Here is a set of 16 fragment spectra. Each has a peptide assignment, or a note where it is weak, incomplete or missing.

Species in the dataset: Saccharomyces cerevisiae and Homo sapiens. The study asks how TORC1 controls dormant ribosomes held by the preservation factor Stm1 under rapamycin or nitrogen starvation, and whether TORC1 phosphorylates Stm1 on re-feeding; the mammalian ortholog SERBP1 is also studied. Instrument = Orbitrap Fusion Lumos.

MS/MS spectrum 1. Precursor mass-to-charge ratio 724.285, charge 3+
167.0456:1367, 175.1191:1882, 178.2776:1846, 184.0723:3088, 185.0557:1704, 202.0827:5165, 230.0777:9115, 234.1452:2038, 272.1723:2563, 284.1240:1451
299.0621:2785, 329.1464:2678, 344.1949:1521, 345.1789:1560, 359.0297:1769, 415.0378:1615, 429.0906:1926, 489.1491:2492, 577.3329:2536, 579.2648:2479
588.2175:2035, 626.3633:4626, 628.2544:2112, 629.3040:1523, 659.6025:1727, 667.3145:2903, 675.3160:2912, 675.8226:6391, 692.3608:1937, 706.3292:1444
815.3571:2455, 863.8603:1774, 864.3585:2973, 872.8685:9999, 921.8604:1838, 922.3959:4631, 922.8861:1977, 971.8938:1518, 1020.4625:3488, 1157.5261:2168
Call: none found

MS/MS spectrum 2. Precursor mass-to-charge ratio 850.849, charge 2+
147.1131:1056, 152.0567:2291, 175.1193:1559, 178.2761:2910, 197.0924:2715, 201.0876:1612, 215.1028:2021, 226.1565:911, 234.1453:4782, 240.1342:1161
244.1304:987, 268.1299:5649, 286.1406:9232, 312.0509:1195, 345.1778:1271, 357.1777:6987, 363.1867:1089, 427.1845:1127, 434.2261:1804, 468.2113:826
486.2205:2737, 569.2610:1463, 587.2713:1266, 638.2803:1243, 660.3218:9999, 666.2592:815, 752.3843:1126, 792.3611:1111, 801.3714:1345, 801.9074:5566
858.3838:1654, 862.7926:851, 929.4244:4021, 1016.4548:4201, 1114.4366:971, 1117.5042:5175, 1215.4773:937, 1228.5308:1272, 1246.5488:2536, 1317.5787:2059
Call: [Acetyl]-ATAAETSAS[Phospho]EPEAESK
Estimated confidence: 99%
Chemical formula: C65H106N17O34P
Peak identities: 660.3218 (y6); 286.1406 (b3); 357.1777 (b4); 268.1299 (b3-H2O); 1117.5042 (y11-H3PO4); 234.1453 (y2); 1016.4548 (y10-H3PO4); 929.4244 (y9-H3PO4); 486.2205 (b5); 197.0924 (b2-H2O); 1246.5488 (y12-H3PO4); 1317.5787 (y13-H3PO4); 215.1028 (b2); 434.2261 (y4); 858.3838 (y8-H3PO4); 201.0876 (AE internal); 569.2610 (b6-H2O); 345.1778 (y3-H2O); 587.2713 (b6); 427.1845 (EPEA internal); 363.1867 (y3); 147.1131 (y1); 244.1304 (TAA internal); 1114.4366 (y10); 1215.4773 (y11); 468.2113 (b5-H2O)

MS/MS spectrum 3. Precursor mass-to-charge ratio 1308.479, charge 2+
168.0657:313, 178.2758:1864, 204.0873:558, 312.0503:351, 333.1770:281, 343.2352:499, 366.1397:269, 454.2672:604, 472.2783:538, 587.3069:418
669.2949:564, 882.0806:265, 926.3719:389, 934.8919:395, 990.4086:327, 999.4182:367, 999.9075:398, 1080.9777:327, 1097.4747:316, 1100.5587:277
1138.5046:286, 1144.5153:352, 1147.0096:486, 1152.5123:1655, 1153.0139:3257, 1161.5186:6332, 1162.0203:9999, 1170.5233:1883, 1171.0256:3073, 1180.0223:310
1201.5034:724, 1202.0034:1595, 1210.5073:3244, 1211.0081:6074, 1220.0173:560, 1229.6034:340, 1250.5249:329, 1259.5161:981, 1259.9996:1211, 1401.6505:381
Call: no confident match

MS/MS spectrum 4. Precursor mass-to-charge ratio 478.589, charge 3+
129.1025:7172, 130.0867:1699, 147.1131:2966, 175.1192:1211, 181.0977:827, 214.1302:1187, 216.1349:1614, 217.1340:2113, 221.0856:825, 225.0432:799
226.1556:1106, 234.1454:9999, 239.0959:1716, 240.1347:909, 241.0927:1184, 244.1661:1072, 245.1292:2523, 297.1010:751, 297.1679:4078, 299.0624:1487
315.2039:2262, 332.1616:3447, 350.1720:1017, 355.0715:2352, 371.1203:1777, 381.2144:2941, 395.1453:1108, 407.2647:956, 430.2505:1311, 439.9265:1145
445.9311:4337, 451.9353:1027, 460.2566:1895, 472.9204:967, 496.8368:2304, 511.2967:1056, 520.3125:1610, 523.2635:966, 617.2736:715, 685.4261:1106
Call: RGT[Phospho]PEKEKLPAK
Estimated confidence: 99%
Chemical formula: C59H105N18O21P
Peak identities: 129.1025 (y1-H2O); 445.9311 (precursor-H3PO4+++); 297.1679 (b3-H3PO4); 147.1131 (y1); 315.2039 (y3); 130.0867 (y1-NH3); 520.3125 (y9++); 214.1302 (b2); 395.1453 (b3); 685.4261 (y6); 511.2967 (b9-H3PO4++); 523.2635 (b5-H3PO4); 407.2647 (y7++)

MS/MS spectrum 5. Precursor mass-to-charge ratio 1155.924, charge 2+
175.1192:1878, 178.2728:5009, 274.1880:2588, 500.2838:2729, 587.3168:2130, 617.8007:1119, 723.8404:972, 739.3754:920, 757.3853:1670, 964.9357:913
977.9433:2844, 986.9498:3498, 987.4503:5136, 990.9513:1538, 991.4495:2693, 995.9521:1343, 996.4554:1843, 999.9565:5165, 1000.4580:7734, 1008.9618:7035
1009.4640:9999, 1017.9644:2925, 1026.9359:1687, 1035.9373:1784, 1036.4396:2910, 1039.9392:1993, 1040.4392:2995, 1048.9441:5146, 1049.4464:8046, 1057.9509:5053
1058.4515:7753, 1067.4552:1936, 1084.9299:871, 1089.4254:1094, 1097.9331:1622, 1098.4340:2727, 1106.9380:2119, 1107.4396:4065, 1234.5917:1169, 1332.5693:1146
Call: no peptide assigned

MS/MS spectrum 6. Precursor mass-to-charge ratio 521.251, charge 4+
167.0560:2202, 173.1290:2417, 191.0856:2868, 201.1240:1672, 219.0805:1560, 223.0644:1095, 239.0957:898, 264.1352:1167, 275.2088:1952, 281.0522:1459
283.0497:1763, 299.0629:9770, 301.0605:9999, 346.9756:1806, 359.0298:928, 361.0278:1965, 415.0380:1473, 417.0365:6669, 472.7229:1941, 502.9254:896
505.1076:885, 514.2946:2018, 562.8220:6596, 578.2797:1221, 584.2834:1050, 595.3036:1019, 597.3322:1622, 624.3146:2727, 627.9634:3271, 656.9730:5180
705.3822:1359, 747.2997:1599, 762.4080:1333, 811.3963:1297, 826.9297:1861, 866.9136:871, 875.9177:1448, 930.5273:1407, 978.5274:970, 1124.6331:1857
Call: LSMEDSKS[Phospho]PPPKATEEKK
Estimated confidence: 95%
Chemical formula: C85H145N22O34PS
Peak identities: 562.8220 (y10++); 656.9730 (y17+++); 627.9634 (y16+++); 191.0856 (SM-CO internal); 173.1290 (a2); 514.2946 (y9++); 275.2088 (y2); 826.9297 (y15-H3PO4++); 1124.6331 (y10); 201.1240 (b2); 597.3322 (y11-H3PO4++); 219.0805 (SM internal); 875.9177 (y15++); 930.5273 (y8); 705.3822 (y6); 762.4080 (y14-H3PO4++); 811.3963 (y14++); 584.2834 (y15+++); 502.9254 (y13+++); 866.9136 (y15-H2O++)

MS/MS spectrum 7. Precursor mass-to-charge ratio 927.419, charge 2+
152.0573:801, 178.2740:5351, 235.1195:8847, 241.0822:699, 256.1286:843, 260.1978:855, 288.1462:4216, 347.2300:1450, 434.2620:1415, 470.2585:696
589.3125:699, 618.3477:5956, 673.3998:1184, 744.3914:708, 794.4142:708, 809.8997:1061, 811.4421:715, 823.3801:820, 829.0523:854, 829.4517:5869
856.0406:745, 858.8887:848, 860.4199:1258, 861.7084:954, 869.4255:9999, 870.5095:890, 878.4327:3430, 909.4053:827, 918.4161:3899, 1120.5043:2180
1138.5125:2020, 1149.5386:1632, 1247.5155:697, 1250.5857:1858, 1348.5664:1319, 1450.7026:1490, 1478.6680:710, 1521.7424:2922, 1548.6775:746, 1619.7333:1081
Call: HPASLTSSGSSGS[Phospho]PSSSIK
Estimated confidence: 80%
Could also be: HPASLTSSGSS[Phospho]GSPSSSIK - 5%; HPASLTSSGS[Phospho]SGSPSSSIK - 5%
The site of the modification is ambiguous.
Peak identities under the best match: 235.1195 (b2); 618.3477 (y6); 288.1462 (b3-H2O); 918.4161 (precursor-H2O++); 878.4327 (precursor-H3PO4++); 1521.7424 (y17-H3PO4); 1138.5125 (b13-H3PO4); 1250.5857 (y14-H3PO4); 1149.5386 (y13-H3PO4); 1450.7026 (y16-H3PO4); 347.2300 (y3); 434.2620 (y4); 1348.5664 (y14); 1619.7333 (y17); 809.8997 (y18-H3PO4++); 260.1978 (y2); 858.8887 (y18++); 256.1286 (PAS internal); 1548.6775 (y16); 744.3914 (y8-H3PO4); 589.3125 (b6-H2O); 1247.5155 (y13); 470.2585 (PASLT internal)

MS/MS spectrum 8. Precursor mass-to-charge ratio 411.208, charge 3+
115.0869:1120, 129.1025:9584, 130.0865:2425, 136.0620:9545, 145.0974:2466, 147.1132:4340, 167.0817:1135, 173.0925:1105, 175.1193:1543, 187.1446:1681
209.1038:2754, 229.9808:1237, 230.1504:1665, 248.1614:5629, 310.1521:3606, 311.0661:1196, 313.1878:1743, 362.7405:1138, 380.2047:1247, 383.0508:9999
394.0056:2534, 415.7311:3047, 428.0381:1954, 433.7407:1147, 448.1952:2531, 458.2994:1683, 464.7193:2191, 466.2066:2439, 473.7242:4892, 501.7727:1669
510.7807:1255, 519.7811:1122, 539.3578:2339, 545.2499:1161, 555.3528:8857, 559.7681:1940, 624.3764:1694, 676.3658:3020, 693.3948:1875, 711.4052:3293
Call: ITAHSS[Phospho]PPLTK
Estimated confidence: 90%
Could also be: ITAHS[Phospho]SPPLTK - 5%
The site of the modification is ambiguous.
Chemical formula: C51H87N14O19P
Peak identities under the best match: 129.1025 (y1-H2O); 555.3528 (y5); 248.1614 (y2); 473.7242 (y8++); 147.1132 (y1); 310.1521 (TAH internal); 711.4052 (y7-H3PO4); 130.0865 (y1-NH3); 464.7193 (y8-H2O++); 559.7681 (y10++); 624.3764 (y6-H3PO4); 458.2994 (y4); 187.1446 (a2); 230.1504 (y2-H2O); 510.7807 (y10-H3PO4++)

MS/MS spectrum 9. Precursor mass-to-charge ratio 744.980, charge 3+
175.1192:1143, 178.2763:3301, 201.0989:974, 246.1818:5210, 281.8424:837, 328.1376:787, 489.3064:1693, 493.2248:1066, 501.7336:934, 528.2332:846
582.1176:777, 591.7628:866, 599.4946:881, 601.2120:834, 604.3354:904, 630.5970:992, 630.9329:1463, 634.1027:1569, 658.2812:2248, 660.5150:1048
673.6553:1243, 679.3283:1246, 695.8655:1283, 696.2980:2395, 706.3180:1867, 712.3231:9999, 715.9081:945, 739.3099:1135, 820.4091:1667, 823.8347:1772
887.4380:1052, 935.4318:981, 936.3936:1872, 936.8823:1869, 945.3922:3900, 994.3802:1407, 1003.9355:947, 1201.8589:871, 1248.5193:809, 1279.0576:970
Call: no peptide assigned

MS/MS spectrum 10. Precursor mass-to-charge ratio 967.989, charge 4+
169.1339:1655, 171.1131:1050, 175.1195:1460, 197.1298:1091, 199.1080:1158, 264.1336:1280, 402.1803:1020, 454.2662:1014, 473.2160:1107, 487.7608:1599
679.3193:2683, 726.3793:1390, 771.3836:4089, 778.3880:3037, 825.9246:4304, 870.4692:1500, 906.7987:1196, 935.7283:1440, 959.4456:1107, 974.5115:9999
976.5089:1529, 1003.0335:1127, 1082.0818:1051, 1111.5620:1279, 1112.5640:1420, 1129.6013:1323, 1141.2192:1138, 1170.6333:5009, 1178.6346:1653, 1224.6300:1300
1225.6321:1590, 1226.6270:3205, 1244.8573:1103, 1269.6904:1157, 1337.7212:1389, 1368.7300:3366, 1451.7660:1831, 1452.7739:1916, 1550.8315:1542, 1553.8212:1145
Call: unknown

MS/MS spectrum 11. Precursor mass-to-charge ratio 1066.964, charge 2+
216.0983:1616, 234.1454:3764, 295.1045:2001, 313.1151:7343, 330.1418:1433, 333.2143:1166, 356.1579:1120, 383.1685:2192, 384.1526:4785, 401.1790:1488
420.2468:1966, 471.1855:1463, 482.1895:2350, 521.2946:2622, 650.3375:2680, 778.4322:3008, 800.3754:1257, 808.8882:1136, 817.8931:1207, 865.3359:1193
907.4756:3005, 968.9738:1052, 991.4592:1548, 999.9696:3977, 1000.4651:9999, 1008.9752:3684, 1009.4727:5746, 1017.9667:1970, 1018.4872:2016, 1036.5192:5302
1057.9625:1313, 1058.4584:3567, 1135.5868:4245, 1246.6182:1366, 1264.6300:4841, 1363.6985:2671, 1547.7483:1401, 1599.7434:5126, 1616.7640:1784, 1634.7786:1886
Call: QSNASS[Phospho]DVEVEEKETSVSK
Estimated confidence: 95%
Chemical formula: C82H138N23O41P
Peak identities: 313.1151 (b3-NH3); 1036.5192 (y9); 1264.6300 (y11); 384.1526 (b4-NH3); 1135.5868 (y10); 234.1454 (y2); 1058.4584 (precursor-NH3++); 778.4322 (y7); 907.4756 (y8); 650.3375 (y6); 1363.6985 (y12); 521.2946 (y5); 383.1685 (b4-H2O); 420.2468 (y4); 1634.7786 (y15-H3PO4); 216.0983 (b2); 401.1790 (b4); 471.1855 (b5-NH3); 330.1418 (b3); 1547.7483 (y14-H3PO4); 1246.6182 (y11-H2O); 1057.9625 (precursor-H2O++); 817.8931 (y15-H3PO4++); 333.2143 (y3)

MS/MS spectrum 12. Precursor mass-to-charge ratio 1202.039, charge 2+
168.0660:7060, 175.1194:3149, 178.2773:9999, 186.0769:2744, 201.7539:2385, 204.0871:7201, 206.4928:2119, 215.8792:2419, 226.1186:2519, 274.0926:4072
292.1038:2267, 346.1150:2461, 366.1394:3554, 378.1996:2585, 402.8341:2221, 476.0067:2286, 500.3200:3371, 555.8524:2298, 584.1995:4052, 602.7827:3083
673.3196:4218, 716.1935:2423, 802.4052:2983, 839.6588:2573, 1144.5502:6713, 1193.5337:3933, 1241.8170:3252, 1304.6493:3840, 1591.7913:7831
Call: unknown

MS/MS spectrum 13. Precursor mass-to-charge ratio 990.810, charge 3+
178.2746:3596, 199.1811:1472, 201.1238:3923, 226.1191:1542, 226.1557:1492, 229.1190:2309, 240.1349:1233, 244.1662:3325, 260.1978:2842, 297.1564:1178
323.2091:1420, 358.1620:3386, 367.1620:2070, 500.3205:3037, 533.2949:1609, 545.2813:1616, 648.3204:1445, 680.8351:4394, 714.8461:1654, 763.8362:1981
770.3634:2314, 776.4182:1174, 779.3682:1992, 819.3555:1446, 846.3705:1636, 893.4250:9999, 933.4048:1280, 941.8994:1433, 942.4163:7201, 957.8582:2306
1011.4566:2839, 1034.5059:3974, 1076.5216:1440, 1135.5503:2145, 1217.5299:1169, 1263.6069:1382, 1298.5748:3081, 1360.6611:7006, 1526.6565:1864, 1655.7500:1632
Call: none found

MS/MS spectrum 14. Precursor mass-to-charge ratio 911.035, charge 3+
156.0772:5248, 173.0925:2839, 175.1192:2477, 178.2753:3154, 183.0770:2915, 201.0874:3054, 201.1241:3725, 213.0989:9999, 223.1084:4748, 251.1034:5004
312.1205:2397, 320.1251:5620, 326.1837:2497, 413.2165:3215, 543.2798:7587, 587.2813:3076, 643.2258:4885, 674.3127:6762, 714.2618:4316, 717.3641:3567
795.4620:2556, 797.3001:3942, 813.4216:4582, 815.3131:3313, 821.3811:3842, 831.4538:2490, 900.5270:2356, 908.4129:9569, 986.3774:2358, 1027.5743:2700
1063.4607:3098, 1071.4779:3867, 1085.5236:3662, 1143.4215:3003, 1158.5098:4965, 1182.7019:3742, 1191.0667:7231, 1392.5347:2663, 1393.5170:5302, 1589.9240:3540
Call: RGS[Phospho]FDATGNSSYSYSYSFSSSSIGH
Estimated confidence: 99%
Chemical formula: C114H160N31O46P
Peak identities: 213.0989 (y2); 908.4129 (y9); 674.3127 (y7); 1393.5170 (b13-NH3); 156.0772 (y1); 251.1034 (SY internal); 1158.5098 (y11); 643.2258 (b5); 223.1084 (SY-CO internal); 714.2618 (b6); 797.3001 (b7-H2O); 1071.4779 (y10); 821.3811 (y8); 201.1241 (SI internal); 815.3131 (b7); 413.2165 (y4); 587.2813 (y6); 1143.4215 (b11-NH3); 173.0925 (AT internal); 1392.5347 (b13-H2O); 326.1837 (y3); 986.3774 (b9)

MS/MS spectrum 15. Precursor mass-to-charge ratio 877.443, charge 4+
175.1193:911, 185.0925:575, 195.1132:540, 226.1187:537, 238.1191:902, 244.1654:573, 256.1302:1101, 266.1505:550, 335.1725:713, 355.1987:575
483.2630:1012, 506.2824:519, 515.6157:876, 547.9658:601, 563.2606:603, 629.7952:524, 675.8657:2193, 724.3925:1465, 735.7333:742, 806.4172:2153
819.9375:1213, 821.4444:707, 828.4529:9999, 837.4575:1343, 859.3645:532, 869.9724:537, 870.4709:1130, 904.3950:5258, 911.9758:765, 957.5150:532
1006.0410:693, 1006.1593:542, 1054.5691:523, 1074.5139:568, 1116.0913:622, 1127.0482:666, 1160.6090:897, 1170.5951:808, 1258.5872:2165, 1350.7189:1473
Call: unidentified

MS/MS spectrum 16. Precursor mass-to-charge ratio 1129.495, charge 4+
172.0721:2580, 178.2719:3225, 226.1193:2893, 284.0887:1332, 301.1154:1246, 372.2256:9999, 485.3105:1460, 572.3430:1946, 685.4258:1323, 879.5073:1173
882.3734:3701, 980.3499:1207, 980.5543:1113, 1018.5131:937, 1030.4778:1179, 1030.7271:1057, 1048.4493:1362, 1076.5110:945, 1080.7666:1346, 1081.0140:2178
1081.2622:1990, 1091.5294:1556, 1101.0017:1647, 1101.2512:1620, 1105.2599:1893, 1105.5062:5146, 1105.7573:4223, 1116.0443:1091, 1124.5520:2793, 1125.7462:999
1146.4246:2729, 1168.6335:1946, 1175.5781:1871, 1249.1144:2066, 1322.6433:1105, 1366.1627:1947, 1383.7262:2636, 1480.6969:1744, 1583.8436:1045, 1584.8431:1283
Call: none found